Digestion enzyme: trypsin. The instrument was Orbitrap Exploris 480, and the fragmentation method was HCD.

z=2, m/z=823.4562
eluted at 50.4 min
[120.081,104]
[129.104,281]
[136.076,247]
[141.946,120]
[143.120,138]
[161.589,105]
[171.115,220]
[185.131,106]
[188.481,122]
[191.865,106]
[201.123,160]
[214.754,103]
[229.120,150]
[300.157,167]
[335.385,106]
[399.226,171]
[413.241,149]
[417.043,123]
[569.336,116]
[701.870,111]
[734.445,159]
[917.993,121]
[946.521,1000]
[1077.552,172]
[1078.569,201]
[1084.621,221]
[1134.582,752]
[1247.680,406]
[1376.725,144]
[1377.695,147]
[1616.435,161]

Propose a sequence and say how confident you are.
VAVELGMPDFIIWR (prob. 90%)

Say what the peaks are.
120.081 is imm. F; 143.120 is a2; 171.115 is b2; 201.123 is int. VE-CO; 229.120 is int. VE; 300.157 is int. AVE; 399.226 is b4; 413.241 is int. AVEL; 569.336 is b6; 734.445 is y5; 946.521 is y7; 1077.552 is y8; 1134.582 is y9; 1247.680 is y10; 1376.725 is y11

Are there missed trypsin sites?
No site was missed.